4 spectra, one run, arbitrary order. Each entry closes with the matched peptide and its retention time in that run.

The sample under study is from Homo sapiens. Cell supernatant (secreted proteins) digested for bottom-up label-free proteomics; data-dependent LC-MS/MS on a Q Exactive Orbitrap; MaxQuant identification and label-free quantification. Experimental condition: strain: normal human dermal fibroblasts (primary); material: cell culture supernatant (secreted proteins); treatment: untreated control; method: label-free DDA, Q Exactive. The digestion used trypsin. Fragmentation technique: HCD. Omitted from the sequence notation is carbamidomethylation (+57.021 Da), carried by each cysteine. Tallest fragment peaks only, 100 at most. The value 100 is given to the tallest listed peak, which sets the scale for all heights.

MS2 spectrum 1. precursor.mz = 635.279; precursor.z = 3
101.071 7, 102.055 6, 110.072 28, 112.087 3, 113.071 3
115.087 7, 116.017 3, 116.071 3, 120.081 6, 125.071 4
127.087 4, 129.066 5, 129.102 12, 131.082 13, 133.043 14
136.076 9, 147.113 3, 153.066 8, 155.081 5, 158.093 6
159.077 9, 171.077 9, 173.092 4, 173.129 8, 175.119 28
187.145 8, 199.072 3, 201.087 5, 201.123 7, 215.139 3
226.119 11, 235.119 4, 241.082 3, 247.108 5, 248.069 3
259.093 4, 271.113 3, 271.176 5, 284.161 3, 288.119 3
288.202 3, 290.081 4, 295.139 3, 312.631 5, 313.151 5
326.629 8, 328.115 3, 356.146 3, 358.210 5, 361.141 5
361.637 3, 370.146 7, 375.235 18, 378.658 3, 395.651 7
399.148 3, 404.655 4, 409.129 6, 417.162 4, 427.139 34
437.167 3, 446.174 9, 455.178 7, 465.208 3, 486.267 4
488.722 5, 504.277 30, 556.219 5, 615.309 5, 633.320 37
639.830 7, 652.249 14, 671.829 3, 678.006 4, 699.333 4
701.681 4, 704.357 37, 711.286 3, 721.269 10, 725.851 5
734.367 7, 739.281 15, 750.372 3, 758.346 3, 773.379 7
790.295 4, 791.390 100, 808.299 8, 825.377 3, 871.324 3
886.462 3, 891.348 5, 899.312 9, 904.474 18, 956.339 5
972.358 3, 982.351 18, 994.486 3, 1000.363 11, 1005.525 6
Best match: CEHPQSCTLSAEESIR
Certainty: firm
Ion assignments: 791.390 y7, 633.320 y5, 704.357 y6, 427.139 b3, 504.277 y4, 175.119 y1, 110.072 H immonium, 904.474 y8, 375.235 y3, 982.351 b8-H2O, 739.281 b6, 133.043 a1, 652.249 b5, 131.082 int(SA-CO), 1000.363 b8, 226.119 int(PQ), 721.269 b6-H2O, 899.312 b7, 159.077 int(SA), 187.145 int(TL-CO), 326.629 b5^2+, 173.129 int(LS-CO), 370.146 b6^2+, 201.123 int(LS), 101.071 Q immonium, 773.379 y7-H2O, 158.093 y1-NH3, 409.129 b3-H2O, 1005.525 y9, 102.055 E immonium, 615.309 y5-H2O, 271.176 y2-NH3, 201.087 int(AE), 313.151 int(PQS), 361.141 b6-H2O^2+, 358.210 y3-NH3, 173.092 int(AE-CO), 486.267 y4-H2O, 417.162 int(SAEE), 290.081 b2, 235.119 int(HP), 259.093 int(EE), 112.087 R-NH3 immonium, 288.119 int(SAE), 871.324 a7, 288.202 y2, 295.139 int(PQS-H2O), 886.462 y8-H2O, 711.286 a6, 399.148 a3, 241.082 int(EE-H2O), 248.069 int(SC), 215.139 int(TL)
Eluted at 12.5 min

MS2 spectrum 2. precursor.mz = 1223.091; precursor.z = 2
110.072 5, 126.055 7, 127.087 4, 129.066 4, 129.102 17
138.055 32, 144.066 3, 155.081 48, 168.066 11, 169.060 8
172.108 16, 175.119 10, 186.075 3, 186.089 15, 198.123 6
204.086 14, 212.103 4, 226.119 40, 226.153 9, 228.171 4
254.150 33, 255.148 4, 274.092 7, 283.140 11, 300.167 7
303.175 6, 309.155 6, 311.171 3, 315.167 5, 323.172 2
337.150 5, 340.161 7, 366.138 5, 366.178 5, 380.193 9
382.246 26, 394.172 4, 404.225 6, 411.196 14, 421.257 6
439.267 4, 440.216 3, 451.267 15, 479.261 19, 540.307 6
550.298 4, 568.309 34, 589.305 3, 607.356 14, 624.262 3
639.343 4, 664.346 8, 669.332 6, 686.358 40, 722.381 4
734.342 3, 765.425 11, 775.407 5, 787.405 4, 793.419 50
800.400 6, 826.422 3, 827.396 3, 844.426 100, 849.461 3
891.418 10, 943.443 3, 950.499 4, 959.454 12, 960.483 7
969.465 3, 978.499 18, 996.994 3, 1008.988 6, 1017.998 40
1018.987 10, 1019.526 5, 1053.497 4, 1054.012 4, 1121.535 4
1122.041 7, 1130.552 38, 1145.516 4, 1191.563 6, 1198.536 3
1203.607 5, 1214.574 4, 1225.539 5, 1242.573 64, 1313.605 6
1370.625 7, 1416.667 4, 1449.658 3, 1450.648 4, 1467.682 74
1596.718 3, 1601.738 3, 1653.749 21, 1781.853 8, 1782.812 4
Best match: GQPGAPGVKGEPGAPGEN(+0.98)GTPGQTGAR
Certainty: firm
Ion assignments: 844.426 y9, 1467.682 y16, 1242.573 y13, 155.081 int(PG), 226.119 int(QP), 1017.998 y22^2+, 686.358 y7, 1130.552 y25^2+, 568.309 int(PGVKGE), 254.150 int(PGV), 382.246 int(PGVK), 1653.749 y18, 479.261 int(PGAPGV), 978.499 b11, 186.089 b2, 411.196 b5, 959.454 y10, 283.140 b3, 175.119 y1, 891.418 y19^2+, 380.193 int(PGAPG), 169.060 b2-NH3, 664.346 b8, 1781.853 y19, 1122.041 y25-NH3^2+, 960.483 b11-H2O, 340.161 b4, 1370.625 y15, 404.225 y4, 669.332 y7-NH3, 1008.988 y22-H2O^2+, 1313.605 y14, 303.175 y3, 198.123 int(QP-CO), 775.407 b9-NH3, 1225.539 y13-NH3, 1203.607 b14, 315.167 int(KGE), 439.267 int(PGVKG), 1450.648 y16-NH3, 394.172 b5-NH3, 127.087 int(PG-CO), 129.066 int(GA), 787.405 y8, 1145.516 y12, 1053.497 y23^2+, 950.499 a11, 255.148 a3, 1214.574 precursor-NH3^2+, 1121.535 y25-H2O^2+, 228.171 int(VK), 849.461 b10, 734.342 y16^2+, 1596.718 y17, 826.422 y9-H2O, 827.396 y9-NH3, 589.305 y6, 1601.738 b18, 1449.658 y16-H2O, 969.465 y21^2+, 323.172 int(PGAP)
Eluted at 11.6 min

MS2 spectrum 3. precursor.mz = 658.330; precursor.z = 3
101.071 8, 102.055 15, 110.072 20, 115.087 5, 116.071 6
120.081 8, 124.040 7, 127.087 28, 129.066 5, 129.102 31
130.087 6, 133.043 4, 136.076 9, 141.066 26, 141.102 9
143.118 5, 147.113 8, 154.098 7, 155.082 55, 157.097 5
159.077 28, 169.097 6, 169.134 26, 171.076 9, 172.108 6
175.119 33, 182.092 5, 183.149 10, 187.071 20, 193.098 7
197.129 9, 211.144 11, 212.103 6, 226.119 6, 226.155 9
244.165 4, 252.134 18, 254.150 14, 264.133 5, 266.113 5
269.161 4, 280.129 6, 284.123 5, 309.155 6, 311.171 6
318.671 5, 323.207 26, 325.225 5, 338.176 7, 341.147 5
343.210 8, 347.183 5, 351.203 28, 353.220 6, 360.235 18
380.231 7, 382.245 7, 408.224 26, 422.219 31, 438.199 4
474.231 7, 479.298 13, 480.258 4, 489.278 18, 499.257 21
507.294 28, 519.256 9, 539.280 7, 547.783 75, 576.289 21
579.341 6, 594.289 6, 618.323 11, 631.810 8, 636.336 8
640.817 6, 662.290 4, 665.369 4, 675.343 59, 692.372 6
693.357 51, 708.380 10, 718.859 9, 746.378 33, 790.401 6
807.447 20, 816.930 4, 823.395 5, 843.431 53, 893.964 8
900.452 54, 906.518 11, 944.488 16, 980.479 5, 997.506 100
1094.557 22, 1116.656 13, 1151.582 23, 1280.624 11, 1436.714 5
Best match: GEPGPVGVQ(+0.98)GPPGPAGEEGKR
Certainty: firm
Ion assignments: 997.506 y10, 547.783 y11^2+, 675.343 y6, 155.082 int(PG), 900.452 y9, 843.431 y8, 693.357 b8, 746.378 y7, 175.119 y1, 422.219 y8^2+, 129.102 int(VG-CO), 127.087 int(PG-CO), 351.203 int(PGPV), 507.294 int(PGPVGV), 159.077 a2, 408.224 int(PGPVG), 169.134 int(PV-CO), 1151.582 y12, 1094.557 y11, 499.257 y10^2+, 576.289 y12^2+, 187.071 b2, 360.235 y3, 489.278 y4, 252.134 int(PGP), 102.055 E immonium, 254.150 int(GPV), 618.323 y5, 1280.624 y13, 141.102 int(PA-CO), 519.256 b6-H2O, 197.129 int(PV), 718.859 y15^2+, 631.810 y13-H2O^2+, 101.071 int(AG-CO), 343.210 y3-NH3, 893.964 y19^2+, 539.280 int(PVGVQ(+0.98)G), 338.176 y6^2+, 226.119 int(GPA), 169.097 int(PA), 309.155 int(GPPG), 311.171 int(GPVG), 172.108 y3-NH3^2+, 353.220 int(PVGV), 640.817 y13^2+, 594.289 b7, 157.097 int(VG), 1436.714 y15, 266.113 b3-H2O, 341.147 b4, 980.479 y10-NH3, 284.123 b3, 129.066 int(AG), 438.199 b5
Eluted at 17.2 min

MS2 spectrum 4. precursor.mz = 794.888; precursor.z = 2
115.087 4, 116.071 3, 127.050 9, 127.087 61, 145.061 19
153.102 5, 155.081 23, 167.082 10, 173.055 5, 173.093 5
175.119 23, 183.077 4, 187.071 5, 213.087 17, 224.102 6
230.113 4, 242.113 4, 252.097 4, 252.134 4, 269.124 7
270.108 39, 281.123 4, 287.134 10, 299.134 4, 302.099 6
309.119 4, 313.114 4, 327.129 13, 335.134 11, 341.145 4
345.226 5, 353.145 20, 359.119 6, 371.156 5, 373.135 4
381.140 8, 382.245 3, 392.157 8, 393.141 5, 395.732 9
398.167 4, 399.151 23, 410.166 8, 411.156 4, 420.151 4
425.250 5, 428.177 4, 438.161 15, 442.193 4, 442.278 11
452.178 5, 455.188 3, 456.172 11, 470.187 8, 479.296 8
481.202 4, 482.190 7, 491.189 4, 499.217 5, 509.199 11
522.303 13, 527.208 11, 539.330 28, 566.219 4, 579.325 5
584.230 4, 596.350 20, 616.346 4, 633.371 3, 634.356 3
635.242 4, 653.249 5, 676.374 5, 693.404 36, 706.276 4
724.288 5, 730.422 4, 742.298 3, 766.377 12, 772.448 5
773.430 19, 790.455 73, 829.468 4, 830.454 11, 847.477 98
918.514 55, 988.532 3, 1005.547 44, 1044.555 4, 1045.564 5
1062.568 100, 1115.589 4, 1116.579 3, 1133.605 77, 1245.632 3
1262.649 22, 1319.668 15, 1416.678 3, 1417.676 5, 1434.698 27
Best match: GPN(+0.98)GEAGSAGPPGPPGLR
Certainty: firm
Ion assignments: 1062.568 y12, 847.477 y9, 1133.605 y13, 790.455 y8, 127.087 a2, 918.514 y10, 1005.547 y11, 270.108 b3, 693.404 y7, 539.330 y5, 1434.698 y16, 175.119 y1, 399.151 int(PN(+0.98)GE), 155.081 b2, 1262.649 y14, 596.350 y6, 773.430 y8-NH3, 145.061 int(GS), 213.087 int(PN(+0.98)), 438.161 b5-H2O, 1319.668 y15, 522.303 y5-NH3, 327.129 b4, 766.377 y17^2+, 830.454 y9-NH3, 456.172 b5, 509.199 b6-H2O, 527.208 b6, 442.278 y4, 287.134 int(AGSA), 127.050 int(GS-H2O), 470.187 int(PN(+0.98)GEA), 302.099 int(N(+0.98)GE), 425.250 y4-NH3, 187.071 int(GE), 1045.564 y12-H2O iso1, 724.288 b9-H2O, 653.249 b8-H2O, 676.374 y7-NH3, 499.217 a6, 345.226 y3, 579.325 y6-NH3, 1417.676 y16-NH3, 173.055 int(N(+0.98)G), 428.177 a5, 1044.555 y12-H2O, 309.119 b4-H2O, 242.113 a3, 584.230 b7, 252.097 b3-H2O, 252.134 int(GPP), 373.135 int(N(+0.98)GEA), 566.219 b7-H2O, 299.134 a4, 1115.589 y13-H2O, 1416.678 y16-H2O, 1116.579 y13-NH3, 742.298 b9
Eluted at 27.1 min